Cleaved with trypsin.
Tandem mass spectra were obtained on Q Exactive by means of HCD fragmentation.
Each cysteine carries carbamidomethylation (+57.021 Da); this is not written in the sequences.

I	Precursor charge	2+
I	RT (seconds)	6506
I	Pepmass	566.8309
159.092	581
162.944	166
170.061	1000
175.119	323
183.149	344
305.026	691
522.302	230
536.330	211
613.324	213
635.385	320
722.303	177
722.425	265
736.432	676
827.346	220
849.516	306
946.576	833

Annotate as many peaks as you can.
946.58 is y8, 736.43 is y6, 159.09 is immonium W, 175.12 is y1, 635.39 is y5, 849.52 is y7, 522.30 is y4

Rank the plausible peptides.
WPITILSFR 99%

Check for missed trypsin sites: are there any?
No missed cleavages.